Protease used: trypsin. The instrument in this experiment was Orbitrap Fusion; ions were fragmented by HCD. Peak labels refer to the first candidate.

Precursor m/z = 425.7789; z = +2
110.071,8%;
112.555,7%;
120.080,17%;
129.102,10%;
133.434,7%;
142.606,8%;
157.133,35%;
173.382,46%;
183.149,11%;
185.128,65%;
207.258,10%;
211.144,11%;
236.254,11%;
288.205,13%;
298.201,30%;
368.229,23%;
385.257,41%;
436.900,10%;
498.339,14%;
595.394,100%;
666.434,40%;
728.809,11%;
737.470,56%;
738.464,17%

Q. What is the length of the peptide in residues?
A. 8 residues long.

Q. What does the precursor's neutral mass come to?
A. It comes to 849.543 Da, via (m/z − 1.00728) × 2.

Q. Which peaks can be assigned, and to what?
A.
288.205,y2 +LR
385.257,y3 +P
498.339,y4 +L
595.394,y5 +P
298.201,y5^2
666.434,y6 +A
737.470,y7 +A
185.128,b2 +IA
368.229,y3-NH3
157.133,a2
183.149,internal-PL-CO
211.144,internal-PL

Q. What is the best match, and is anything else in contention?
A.
1. IAAPLPLR	0.99